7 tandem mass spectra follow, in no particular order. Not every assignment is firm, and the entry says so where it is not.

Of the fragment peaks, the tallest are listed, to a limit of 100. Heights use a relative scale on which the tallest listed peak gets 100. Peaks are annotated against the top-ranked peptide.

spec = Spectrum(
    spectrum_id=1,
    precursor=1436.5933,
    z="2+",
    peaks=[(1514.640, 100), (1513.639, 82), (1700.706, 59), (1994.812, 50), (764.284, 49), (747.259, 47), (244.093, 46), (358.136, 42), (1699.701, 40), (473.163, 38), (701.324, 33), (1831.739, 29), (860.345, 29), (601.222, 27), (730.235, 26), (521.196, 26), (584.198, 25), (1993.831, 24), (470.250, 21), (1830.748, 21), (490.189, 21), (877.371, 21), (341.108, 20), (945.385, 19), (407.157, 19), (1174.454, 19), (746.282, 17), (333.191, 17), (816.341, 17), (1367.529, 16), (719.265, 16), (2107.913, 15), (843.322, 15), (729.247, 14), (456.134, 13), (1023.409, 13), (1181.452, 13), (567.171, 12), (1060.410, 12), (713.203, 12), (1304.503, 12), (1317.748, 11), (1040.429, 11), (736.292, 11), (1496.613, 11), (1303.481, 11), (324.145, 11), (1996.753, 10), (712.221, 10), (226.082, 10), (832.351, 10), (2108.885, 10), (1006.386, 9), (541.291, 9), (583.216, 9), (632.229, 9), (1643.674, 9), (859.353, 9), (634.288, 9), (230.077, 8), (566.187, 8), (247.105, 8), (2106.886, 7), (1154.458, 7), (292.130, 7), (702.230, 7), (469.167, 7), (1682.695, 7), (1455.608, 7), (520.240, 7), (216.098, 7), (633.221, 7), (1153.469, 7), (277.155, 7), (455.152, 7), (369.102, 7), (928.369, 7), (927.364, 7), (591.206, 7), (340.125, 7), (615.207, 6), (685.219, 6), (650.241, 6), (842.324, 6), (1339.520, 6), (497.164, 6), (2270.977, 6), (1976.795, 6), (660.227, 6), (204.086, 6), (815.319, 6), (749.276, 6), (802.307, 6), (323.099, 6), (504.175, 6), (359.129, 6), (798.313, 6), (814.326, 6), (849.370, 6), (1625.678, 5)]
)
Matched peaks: a2 at 216.098, b2-H2O at 226.082, int(ND) at 230.077, b2 at 244.093, int(YI) at 277.155, int(QY) at 292.130, int(HW) at 324.145, y2 at 333.191, b3-H2O at 340.125, b3-NH3 at 341.108, b3 at 358.136, int(DQY) at 407.157, b4-H2O at 455.152, b4-NH3 at 456.134, y3 at 470.250, b4 at 473.163, int(DQYI) at 520.240, int(NDQY) at 521.196, y4 at 541.291, b5-H2O at 583.216, b5-NH3 at 584.198, b5 at 601.222, y5 at 701.324, a6 at 736.292, b6-H2O at 746.282, b6-NH3 at 747.259, b6 at 764.284, y6 at 816.341, a7 at 849.370, b7-H2O at 859.353, b7-NH3 at 860.345, b7 at 877.371, y7-H2O at 927.364, y7-NH3 at 928.369, y7 at 945.385, b8-NH3 at 1023.409, b8 at 1040.429, y8 at 1060.410, b9-H2O at 1153.469, b9-NH3 at 1154.458, y9 at 1174.454, b11-H2O at 1339.520, y12-NH3 at 1496.613, y12 at 1513.639, y12 isotope at 1514.640, y14-NH3 at 1682.695, y14 at 1699.701, y14 isotope at 1700.706, y15 at 1830.748, y15 isotope at 1831.739, y16-NH3 at 1976.795, y16 at 1993.831, y17 at 2106.886
Proposed peptide: NENDQYIYMGEPLENDEDC[Carbamidomethyl]AHWK selected as M+2 - 99%
Modifications: carbamidomethylation on C19
Explained intensity: 70%
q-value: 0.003

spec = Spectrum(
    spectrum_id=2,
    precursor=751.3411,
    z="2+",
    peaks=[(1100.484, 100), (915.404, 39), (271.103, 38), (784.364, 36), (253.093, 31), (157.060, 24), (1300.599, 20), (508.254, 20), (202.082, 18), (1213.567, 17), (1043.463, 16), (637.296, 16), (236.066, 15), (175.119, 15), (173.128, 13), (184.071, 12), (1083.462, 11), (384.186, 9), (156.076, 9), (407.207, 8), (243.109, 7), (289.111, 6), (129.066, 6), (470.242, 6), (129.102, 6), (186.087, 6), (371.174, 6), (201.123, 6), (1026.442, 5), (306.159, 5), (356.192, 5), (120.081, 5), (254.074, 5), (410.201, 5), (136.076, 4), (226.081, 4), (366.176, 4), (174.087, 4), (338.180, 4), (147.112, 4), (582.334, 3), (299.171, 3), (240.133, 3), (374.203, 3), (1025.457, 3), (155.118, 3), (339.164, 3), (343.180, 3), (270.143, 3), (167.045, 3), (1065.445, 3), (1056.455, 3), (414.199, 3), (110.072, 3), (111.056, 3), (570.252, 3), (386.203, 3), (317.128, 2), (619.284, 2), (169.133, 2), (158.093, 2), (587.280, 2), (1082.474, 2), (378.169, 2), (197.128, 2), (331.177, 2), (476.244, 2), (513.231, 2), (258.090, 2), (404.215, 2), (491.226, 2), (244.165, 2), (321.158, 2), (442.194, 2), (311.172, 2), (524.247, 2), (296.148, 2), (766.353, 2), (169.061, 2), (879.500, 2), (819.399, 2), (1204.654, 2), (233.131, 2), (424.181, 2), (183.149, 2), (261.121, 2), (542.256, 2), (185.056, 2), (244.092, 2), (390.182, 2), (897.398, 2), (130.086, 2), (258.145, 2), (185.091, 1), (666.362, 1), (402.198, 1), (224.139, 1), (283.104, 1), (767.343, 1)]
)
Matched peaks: F immonium at 120.081, y1-NH3 at 158.093, int(SI-CO) at 173.128, a2 at 174.087, y1 at 175.119, b2-H2O at 184.071, int(GQ) at 186.087, int(SI) at 201.123, b2 at 202.082, int(SIG-H2O) at 240.133, int(SIG) at 258.145, a3 at 261.121, b3-H2O at 271.103, b3 at 289.111, int(IGQ) at 299.171, y2 at 306.159, int(GQM) at 317.128, a4 at 374.203, b4-H2O at 384.186, int(SIGQ) at 386.203, y3-NH3 at 390.182, b4 at 402.198, y3 at 407.207, y4-NH3 at 491.226, y4 at 508.254, y8-H2O^2 at 513.231, b6-NH3 at 570.252, b6 at 587.280, y5-H2O at 619.284, y5 at 637.296, y6-H2O at 766.353, y6-NH3 at 767.343, y6 at 784.364, y7-H2O at 897.398, y7 at 915.404, y8-H2O at 1025.457, y8-NH3 at 1026.442, y8 at 1043.463, y9-H2O at 1082.474, y9-NH3 at 1083.462, y9 at 1100.484, y10 at 1213.567, y11 at 1300.599
Proposed peptide: [Carbamidomethyl]-GSSIGQMFETTMR - 70%

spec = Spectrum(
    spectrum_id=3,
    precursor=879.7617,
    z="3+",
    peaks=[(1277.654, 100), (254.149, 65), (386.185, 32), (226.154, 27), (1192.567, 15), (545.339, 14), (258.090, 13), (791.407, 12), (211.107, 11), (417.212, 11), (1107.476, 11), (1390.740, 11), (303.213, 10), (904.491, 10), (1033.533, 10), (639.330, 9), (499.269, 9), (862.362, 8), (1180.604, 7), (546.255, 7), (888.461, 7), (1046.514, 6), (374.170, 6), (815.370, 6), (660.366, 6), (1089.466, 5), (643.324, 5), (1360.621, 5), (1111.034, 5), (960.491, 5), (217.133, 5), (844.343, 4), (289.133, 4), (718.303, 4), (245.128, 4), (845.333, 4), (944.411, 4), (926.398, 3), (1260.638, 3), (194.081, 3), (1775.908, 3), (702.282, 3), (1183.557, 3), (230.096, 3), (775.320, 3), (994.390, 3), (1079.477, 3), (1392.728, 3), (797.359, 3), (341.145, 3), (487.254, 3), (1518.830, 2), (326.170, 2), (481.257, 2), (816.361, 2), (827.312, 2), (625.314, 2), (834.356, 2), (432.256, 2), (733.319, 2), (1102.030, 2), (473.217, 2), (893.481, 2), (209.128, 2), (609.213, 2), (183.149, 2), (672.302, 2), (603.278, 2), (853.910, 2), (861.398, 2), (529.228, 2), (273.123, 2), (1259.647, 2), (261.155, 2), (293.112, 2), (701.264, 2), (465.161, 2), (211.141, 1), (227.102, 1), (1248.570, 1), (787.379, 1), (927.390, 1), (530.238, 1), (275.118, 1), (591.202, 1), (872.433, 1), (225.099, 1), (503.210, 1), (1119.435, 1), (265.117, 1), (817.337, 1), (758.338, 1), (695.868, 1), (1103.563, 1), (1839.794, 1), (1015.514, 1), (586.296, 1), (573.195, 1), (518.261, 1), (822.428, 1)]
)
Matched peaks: int(PF-CO) at 217.133, a2 at 226.154, int(PC[Carbamidomethyl]-CO) at 230.096, int(PF) at 245.128, b2 at 254.149, int(PC[Carbamidomethyl]) at 258.090, int(YE-CO) at 265.117, int(C[Carbamidomethyl]K) at 289.133, int(YE) at 293.112, y2 at 303.213, int(PFE) at 374.170, int(PC[Carbamidomethyl]K) at 386.185, b3 at 417.212, y3 at 432.256, int(YEGD) at 465.161, int(SPC[Carbamidomethyl]K) at 473.217, int(IPFE) at 487.254, int(PC[Carbamidomethyl]KI) at 499.269, a4 at 518.261, b4-NH3 at 529.228, y4 at 545.339, b4 at 546.255, b5 at 603.278, y10^2 at 639.330, y5 at 660.366, b12-NH3^2 at 672.302, y11^2 at 695.868, b6 at 718.303, int(PFEIMD) at 733.319, b7 at 775.320, y6 at 791.407, a8 at 834.356, b8-H2O at 844.343, b8-NH3 at 845.333, b8 at 862.362, y14^2 at 888.461, y7 at 904.491, y16^2 at 960.491, y8-H2O at 1015.514, y8 at 1033.533, y18^2 at 1046.514, y19-H2O^2 at 1102.030, y19^2 at 1111.034, b10 at 1119.435, y9 at 1180.604, y20-H2O^2 at 1183.557, y20^2 at 1192.567, y10-H2O at 1259.647, y10-NH3 at 1260.638, y10 at 1277.654, b12 at 1360.621, y11 at 1390.740, y12 at 1518.830, y14 at 1775.908
Proposed peptide: [Delta:H(2)C(2)]-VQYEGDGSPC[Carbamidomethyl]KIPFEIMDLEKR - 85%
Modifications: an acetaldehyde adduct on the N-terminus and carbamidomethylation on C10
Mass error: +0.7 ppm
Explained intensity: 81%
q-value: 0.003

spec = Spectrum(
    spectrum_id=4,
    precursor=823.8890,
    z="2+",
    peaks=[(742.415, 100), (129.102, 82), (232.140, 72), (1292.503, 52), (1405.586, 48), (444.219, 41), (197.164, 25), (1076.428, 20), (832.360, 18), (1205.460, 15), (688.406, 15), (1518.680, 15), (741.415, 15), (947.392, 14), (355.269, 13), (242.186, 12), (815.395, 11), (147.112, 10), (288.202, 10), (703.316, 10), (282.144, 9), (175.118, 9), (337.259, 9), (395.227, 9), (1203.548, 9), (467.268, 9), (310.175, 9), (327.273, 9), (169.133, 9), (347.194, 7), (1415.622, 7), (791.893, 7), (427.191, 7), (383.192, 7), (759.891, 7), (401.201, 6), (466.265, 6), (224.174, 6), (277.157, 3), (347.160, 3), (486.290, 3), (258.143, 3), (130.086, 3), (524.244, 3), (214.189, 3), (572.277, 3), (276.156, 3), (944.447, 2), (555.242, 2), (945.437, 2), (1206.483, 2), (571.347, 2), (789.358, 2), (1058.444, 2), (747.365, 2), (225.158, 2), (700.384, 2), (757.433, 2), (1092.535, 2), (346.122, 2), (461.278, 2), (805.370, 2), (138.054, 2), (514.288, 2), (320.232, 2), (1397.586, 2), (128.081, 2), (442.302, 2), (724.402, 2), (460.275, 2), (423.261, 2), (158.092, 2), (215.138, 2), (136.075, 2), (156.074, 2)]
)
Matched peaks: y1-NH3 at 158.092, y1 at 175.118, a2 at 214.189, b2-H2O at 224.174, b2-NH3 at 225.158, y2 at 232.140, b2 at 242.186, a3 at 327.273, b3-H2O at 337.259, int(SEE) at 346.122, b3 at 355.269, y4-NH3 at 427.191, b4 at 442.302, y4 at 444.219, b5 at 571.347, y5 at 572.277, b6 at 700.384, y6 at 703.316, y7 at 832.360, b8 at 944.447, y8 at 947.392, y9 at 1076.428, b10 at 1203.548, y10 at 1205.460, y11 at 1292.503, y12 at 1405.586, b12 at 1415.622, y13 at 1518.680
Proposed peptide: KIISEEDEMQPN[Deamidated]GR - 99%
Modifications: deamidation on N12
Mass error: +1.0 ppm
Explained intensity: 49%
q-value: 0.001

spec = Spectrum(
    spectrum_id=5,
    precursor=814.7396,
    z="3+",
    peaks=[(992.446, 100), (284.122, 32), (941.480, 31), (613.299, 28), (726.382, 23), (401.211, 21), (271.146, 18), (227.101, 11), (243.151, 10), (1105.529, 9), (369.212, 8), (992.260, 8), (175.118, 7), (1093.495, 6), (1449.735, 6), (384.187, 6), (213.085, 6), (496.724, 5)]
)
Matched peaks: y1 at 175.118, int(PE) at 227.101, a2 at 243.151, b2 at 271.146, int(PEG) at 284.122, y3-NH3 at 384.187, y3 at 401.211, y8^2 at 496.724, b5 at 613.299, b6 at 726.382, b8 at 941.480, y8 at 992.446, y9 at 1105.529
Proposed peptide: [Delta:H(2)C(2)]-MLLDNINTPEGIIPSMFEPER - 40%

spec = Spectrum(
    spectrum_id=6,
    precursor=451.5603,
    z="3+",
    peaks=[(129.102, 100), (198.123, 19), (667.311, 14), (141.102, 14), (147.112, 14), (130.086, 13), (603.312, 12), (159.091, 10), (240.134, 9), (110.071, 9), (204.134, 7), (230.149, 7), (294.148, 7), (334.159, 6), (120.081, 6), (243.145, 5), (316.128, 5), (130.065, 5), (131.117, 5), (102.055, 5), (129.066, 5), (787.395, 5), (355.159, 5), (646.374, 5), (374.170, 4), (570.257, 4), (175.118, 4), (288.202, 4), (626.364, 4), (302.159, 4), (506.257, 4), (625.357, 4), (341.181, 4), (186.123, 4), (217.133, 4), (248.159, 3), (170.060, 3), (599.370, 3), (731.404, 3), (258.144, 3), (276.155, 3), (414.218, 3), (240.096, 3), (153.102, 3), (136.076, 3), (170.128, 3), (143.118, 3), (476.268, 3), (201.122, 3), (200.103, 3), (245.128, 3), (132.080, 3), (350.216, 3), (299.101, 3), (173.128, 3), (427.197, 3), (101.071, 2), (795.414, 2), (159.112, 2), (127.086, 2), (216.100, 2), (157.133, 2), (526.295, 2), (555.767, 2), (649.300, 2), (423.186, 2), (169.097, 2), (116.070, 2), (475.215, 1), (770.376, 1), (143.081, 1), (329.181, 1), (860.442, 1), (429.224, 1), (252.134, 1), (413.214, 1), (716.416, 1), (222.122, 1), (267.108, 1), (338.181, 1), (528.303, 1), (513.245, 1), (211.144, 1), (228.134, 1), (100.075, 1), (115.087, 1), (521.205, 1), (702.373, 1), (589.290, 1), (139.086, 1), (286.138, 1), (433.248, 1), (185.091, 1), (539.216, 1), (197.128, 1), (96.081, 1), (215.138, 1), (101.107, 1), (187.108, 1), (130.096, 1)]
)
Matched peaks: K immonium at 101.107, E immonium at 102.055, F immonium at 120.081, y1-H2O at 129.102, y1-NH3 at 130.086, y1 at 147.112, W immonium at 159.091, y2-CH4SO at 230.149, b2 at 243.145, y2 at 294.148, y5-CH4SO^2 at 302.159, y5^2 at 334.159, y3 at 423.186, b3 at 429.224, y4-CH4SO at 506.257, y8^2 at 555.767, y4 at 570.257, y5-CH4SO at 603.312, y5-H2O at 649.300, y5 at 667.311, y6-CH4SO at 731.404
Proposed peptide: [Carbamidomethyl]-GKWEKPFEM[Oxidation]K - 50%; GK[Carbamidomethyl]WEKPFEM[Oxidation]K - 20%
These differ only in where the modification sits.

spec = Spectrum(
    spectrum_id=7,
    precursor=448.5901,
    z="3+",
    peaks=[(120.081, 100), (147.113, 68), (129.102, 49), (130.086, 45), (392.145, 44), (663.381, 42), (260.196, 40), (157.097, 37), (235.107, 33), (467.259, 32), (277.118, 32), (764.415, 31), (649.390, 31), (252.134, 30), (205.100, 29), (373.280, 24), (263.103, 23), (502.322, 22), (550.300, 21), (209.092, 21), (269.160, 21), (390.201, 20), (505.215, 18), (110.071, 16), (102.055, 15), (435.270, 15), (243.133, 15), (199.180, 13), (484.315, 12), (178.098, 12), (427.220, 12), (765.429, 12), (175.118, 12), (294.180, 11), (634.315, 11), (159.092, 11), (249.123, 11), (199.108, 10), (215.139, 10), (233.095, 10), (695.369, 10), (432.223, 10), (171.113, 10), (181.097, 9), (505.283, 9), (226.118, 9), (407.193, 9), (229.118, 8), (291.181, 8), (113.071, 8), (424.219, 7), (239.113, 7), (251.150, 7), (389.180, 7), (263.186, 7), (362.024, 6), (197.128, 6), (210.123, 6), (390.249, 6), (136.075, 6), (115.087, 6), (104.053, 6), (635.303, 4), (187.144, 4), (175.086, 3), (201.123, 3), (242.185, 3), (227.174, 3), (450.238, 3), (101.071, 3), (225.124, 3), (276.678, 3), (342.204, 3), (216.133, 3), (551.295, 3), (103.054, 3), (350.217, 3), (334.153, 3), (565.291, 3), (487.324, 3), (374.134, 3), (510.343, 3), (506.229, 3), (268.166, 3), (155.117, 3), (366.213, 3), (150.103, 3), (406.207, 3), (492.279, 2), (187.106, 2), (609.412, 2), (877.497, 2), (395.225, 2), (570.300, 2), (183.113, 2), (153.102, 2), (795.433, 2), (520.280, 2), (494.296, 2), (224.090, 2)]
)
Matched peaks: E immonium at 102.055, a1 at 113.071, F immonium at 120.081, y1-H2O at 129.102, y1-NH3 at 130.086, y1 at 147.113, y3^2 at 187.144, y2-H2O at 242.185, b2-H2O at 251.150, b2-NH3 at 252.134, y2 at 260.196, b2 at 269.160, b3 at 366.213, y3 at 373.280, int(DFE-H2O) at 374.134, int(FEL) at 390.201, int(DFE) at 392.145, int(PTLD) at 427.220, b4-NH3 at 450.238, b4 at 467.259, y4-H2O at 484.315, y4 at 502.322, y5 at 649.390, b6 at 695.369, y6 at 764.415, y7 at 877.497
Proposed peptide: [Delta:H(2)C(2)]-NKPTLDFELIK - 85%
Modifications: an acetaldehyde adduct on the N-terminus
Mass error: -0.9 ppm
Explained intensity: 50%
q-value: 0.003

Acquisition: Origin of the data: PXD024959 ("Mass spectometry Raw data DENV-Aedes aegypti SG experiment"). Species listed for the study: Aedes aegypti and Dengue virus. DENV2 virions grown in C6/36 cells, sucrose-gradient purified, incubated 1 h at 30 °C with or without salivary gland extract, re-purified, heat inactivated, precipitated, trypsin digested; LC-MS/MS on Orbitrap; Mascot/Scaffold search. Proteins were subjected to digestion with trypsin.